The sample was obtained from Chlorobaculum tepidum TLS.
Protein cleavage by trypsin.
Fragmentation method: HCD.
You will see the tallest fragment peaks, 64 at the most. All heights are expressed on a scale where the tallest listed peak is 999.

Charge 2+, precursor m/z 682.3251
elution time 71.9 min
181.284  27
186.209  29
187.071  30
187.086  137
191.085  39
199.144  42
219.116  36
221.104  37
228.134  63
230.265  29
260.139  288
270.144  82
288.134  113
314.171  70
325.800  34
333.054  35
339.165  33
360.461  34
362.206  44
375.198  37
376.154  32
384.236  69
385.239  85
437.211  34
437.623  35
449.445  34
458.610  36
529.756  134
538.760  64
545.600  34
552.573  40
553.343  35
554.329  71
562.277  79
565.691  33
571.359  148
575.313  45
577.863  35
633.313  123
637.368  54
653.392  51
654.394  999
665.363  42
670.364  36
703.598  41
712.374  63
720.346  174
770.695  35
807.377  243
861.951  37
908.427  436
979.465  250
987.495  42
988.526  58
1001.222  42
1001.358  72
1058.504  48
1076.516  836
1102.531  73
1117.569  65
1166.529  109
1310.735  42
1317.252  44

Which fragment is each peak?
562.277 [y5] | 633.313 [y6] | 720.346 [y7] | 807.377 [y8] | 908.427 [y9] | 979.465 [y10] | 1076.516 [y11] | 538.760 [y11^2+] | 288.134 [b2] | 1058.504 [y11-H2O] | 529.756 [y11-H2O^2+] | 260.139 [a2] | 270.144 [internal PAT]

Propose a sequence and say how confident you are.
TWPATSSAGMAQR - 99%

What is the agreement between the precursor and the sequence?
From the calculated m/z, 682.3248, an error of +0.4 ppm follows.

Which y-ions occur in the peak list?
y5, y6, y7, y8, y9, y10 and y11.

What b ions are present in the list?
b2.